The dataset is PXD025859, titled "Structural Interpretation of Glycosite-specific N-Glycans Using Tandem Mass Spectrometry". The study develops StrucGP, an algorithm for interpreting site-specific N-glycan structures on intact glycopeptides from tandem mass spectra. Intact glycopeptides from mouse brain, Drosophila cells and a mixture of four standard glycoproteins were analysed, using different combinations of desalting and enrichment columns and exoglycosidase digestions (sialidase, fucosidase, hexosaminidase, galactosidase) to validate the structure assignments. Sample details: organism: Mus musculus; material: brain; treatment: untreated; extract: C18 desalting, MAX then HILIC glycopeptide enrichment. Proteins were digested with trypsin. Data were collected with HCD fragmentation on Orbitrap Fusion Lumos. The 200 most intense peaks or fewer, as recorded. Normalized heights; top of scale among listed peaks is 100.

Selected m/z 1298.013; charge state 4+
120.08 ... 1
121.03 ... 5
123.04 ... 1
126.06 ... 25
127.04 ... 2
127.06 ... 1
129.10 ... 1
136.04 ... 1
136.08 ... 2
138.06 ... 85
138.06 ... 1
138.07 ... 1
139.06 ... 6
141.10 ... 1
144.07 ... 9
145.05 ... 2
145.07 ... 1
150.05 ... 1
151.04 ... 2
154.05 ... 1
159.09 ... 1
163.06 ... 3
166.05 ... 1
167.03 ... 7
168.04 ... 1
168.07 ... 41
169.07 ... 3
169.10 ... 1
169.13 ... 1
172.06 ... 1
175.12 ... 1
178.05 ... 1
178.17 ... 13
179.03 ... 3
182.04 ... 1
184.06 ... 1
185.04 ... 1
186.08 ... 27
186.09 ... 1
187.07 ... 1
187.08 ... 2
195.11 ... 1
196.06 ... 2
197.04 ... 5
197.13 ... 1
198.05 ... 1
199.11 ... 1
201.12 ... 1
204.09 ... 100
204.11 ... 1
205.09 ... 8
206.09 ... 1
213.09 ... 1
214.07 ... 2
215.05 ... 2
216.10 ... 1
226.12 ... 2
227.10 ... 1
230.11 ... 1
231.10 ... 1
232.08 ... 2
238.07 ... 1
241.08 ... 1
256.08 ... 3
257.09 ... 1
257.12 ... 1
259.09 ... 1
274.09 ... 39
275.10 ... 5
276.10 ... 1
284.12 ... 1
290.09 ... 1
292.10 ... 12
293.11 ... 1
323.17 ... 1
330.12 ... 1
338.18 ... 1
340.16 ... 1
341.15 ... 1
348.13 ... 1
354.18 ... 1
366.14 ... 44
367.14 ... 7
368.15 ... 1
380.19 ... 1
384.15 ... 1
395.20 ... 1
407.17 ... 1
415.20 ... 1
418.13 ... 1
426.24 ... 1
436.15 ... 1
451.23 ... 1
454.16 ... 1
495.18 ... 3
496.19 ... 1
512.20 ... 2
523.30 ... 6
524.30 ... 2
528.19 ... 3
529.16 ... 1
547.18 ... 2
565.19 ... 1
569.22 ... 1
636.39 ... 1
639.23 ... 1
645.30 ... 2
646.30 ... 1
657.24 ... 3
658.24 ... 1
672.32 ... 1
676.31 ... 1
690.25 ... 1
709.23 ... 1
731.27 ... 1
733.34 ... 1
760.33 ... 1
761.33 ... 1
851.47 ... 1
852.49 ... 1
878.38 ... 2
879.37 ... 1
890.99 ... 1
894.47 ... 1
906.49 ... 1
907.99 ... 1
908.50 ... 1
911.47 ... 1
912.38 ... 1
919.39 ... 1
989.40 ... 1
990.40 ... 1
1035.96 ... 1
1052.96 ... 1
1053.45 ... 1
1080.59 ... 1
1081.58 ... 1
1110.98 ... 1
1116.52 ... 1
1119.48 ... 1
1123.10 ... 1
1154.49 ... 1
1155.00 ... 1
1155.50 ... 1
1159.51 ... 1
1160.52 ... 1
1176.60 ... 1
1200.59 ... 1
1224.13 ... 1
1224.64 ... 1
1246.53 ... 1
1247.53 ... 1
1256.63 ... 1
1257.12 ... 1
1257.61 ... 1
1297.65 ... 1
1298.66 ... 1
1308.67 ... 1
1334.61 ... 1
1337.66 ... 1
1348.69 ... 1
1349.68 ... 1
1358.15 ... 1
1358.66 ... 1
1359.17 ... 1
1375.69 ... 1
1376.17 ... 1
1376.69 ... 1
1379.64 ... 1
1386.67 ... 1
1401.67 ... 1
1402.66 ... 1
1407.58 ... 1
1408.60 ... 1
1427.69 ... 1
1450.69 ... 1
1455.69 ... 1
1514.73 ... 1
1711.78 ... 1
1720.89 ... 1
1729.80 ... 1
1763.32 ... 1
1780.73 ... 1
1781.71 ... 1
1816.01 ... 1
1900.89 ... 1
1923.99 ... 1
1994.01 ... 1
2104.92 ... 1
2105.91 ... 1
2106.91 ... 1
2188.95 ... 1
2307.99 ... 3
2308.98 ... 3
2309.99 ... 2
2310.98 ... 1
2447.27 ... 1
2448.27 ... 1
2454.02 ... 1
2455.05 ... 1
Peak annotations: none made
Candidate peptides: no peptide assigned